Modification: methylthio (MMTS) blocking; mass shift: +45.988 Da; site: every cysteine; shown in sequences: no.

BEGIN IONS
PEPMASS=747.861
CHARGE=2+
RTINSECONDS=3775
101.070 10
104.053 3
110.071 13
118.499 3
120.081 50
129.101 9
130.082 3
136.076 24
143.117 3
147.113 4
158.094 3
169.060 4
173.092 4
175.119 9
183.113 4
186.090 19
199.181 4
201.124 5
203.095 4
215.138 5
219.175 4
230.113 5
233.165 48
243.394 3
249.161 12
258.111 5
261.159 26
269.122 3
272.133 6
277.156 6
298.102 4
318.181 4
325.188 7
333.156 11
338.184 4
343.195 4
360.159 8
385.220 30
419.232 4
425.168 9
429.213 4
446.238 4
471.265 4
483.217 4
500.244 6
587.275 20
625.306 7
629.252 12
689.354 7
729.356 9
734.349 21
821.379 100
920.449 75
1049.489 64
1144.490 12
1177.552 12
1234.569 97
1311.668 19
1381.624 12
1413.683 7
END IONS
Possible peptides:
  LFGQEVSFSDID[Dehydrated]R (confidence 0.90)
Formula: C67H99N17O22 | Bond coverage: 12 of 12 | Order taken from the database: none
Peaks accounted for: 101.070 [Imm-Q]; 120.081 [Imm-F]; 158.094 [y1-NH3+]; 175.119 [y1+]; 233.165 [a2+]; 261.159 [b2+]; 272.133 [y2+]; 318.181 [b3+]; 333.156 [int(FGQ)]; 385.220 [y3+]; 429.213 [b4-NH3+]; 446.238 [b4+]; 483.217 [y4-NH3+]; 500.244 [y4+]; 587.275 [y5+]; 734.349 [y6+]; 821.379 [y7+]; 920.449 [y8+]; 1049.489 [y9+]; 1177.552 [y10+]; 1234.569 [y11+]; 1381.624 [y12+]

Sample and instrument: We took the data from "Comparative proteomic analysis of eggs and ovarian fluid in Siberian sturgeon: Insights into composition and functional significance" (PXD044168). The sample was taken from Acipenser baerii. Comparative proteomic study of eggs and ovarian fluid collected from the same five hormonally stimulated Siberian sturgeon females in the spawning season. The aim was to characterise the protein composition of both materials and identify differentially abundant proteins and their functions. The proteins had been digested by trypsin. Data acquired on Orbitrap Exploris 480.